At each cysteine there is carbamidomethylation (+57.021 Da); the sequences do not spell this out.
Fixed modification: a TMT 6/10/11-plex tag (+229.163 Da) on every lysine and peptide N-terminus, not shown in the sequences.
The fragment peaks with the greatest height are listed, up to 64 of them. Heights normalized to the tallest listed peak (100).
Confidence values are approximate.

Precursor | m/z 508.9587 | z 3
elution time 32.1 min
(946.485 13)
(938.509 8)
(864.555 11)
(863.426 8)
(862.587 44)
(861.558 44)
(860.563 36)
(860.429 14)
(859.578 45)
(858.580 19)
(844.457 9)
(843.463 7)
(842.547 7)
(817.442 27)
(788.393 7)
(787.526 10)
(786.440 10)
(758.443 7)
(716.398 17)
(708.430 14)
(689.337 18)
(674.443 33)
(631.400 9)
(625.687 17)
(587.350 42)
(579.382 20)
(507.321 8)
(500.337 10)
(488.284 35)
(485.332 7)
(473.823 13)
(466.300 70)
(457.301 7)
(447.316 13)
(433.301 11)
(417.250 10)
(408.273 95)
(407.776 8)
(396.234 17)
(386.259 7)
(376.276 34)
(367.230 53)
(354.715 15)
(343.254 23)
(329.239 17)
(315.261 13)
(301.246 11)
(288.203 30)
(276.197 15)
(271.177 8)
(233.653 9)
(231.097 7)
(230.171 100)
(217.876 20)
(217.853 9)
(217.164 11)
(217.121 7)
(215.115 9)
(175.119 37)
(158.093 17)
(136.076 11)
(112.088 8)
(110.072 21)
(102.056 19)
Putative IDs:
* HVLETEVAELR	0.99
Matched intensity: 45%
Bond coverage: 10 of 10
Source protein: Lamin B2 (Lmnb2, D3ZLC1)
Protein positions: 167-177
Organism: Rattus norvegicus
Order not fixed by the main ion series: none
Peak assignments: whole tag = 230.171; b2 = 466.300; b1 = 367.230; y5 = 587.350; y1 = 175.119; y4 = 488.284; y2 = 288.203; y7 = 817.442; immonium H = 110.072; b3 = 579.382; immonium E = 102.056; y6 = 716.398; y1-17 = 158.093; b5-18^2+ = 396.234; b4^2+ = 354.715; b4 = 708.430; y8 = 946.485; y3 = 417.250; b2^2+ = 233.653; immonium R-17 = 112.088; y2-17 = 271.177; b6 = 938.509

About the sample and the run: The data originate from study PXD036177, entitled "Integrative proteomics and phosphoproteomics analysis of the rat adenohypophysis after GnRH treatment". Source organism: Rattus norvegicus. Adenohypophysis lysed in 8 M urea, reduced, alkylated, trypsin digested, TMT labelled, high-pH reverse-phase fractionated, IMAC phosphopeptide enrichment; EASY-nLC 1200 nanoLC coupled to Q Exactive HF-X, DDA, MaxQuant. Conditions of this sample: material: adenohypophysis; multiplexed conditions: negative control and GnRH (gonadorelin) treated. Protease for the digest: trypsin. Ions fragmented via HCD.